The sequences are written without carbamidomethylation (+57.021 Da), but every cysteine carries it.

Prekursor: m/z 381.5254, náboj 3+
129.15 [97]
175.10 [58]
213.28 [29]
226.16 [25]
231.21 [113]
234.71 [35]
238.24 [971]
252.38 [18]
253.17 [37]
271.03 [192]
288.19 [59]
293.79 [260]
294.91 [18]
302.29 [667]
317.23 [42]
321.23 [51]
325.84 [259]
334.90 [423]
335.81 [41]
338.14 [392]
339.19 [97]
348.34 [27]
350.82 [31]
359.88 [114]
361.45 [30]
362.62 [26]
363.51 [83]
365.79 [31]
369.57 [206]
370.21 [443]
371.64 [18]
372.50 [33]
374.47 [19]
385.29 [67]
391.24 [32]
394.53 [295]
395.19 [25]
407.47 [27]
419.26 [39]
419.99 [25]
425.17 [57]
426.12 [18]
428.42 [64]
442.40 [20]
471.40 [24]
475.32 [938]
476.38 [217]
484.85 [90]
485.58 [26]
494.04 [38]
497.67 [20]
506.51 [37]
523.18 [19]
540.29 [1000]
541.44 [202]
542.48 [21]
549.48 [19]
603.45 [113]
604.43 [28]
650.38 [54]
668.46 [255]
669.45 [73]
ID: MRHDKHYR
Certainty: 99%
Formula: C48H75N19O12S
Calculated monoisotopic mass: 1141.5563 Da
Share of listed intensity explained: 71%
Cleavages seen: 6 of 7
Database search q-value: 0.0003
Observed mass: 1141.554 Da
Marked peaks: 175.10 (y1), 238.24 (y3²⁺), 271.03 (b4²⁺), 288.19 (b2), 302.29 (y4²⁺), 321.23 (y2-NH3), 325.84 (b5-H2O²⁺), 334.90 (b5²⁺), 338.14 (y2 or y7³⁺), 359.88 (y5²⁺), 428.42 (y6²⁺), 475.32 (y3), 476.38 (y3 M+1), 484.85 (b7²⁺), 506.51 (y7²⁺), 540.29 (b4), 541.44 (b4 M+1), 603.45 (y4), 604.43 (y4 M+1), 650.38 (b5-H2O), 668.46 (b5), 669.45 (b5 M+1)

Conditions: The material is from Oryza sativa. Sample conditions: material: undifferentiated cultured cells; extract: tryptic digest. Proteolysis was carried out with trypsin. The peptides were measured on LTQ Orbitrap. Expect fragment mass errors of up to 0.5 m/z.